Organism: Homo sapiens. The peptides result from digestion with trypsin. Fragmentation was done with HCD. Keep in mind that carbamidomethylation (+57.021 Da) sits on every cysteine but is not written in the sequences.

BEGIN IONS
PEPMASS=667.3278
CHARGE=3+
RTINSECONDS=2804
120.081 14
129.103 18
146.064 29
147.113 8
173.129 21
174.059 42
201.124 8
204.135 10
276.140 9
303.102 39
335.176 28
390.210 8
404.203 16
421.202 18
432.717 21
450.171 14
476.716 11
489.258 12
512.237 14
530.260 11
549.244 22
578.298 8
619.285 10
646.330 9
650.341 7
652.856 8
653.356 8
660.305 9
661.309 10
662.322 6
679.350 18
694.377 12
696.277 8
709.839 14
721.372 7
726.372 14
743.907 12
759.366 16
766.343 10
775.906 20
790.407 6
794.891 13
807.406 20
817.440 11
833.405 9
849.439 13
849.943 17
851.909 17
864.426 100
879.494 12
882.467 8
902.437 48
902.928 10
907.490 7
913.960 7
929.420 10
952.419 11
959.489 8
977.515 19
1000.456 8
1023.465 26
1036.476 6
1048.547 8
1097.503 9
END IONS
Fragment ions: 147.113 -> y1 +K, 204.135 -> y2 +G, 335.176 -> y3 +M, 578.298 -> y5 +KD, 679.350 -> y6 +T, 807.406 -> y8 +GA, 404.203 -> y8^2+, 864.426 -> y9 +G, 432.717 -> y9^2+, 977.515 -> y10 +L, 489.258 -> y10^2+, 1048.547 -> y11 +A, 652.856 -> y13^2+ +KQ, 726.372 -> y14^2+ +M[Oxidation], 775.906 -> y15^2+ +V, 849.439 -> y16^2+ +F, 913.960 -> y17^2+ +E, 174.059 -> b1 +[Acetyl]-M, 303.102 -> b2 +E, 450.171 -> b3 +F, 549.244 -> b4 +V, 696.277 -> b5 +M[Oxidation], 952.419 -> b7 +KQ, 476.716 -> b7^2+, 1023.465 -> b8 +A, 512.237 -> b8^2+, 833.405 -> b15^2+, 129.103 -> y1-H2O, 662.322 -> y6-NH3, 959.489 -> y10-H2O, 694.377 -> y14-CH4SO^2+, 743.907 -> y15-CH4SO^2+, 817.440 -> y16-CH4SO^2+, 146.064 -> a1, 276.140 -> int(M[Oxidation]K), 120.081 -> F immonium, 653.356 -> y13^2+ M+1, 849.943 -> y16^2+ M+1
Sequence: [Acetyl]-MEFVM[Oxidation]KQALGGATKDMGK
Match confidence: 99%
Runners-up: none
Mods: acetylation on the N-terminus and oxidation on M5
Elemental formula: C85H142N22O27S3
Precursor neutral mass: 1998.962 Da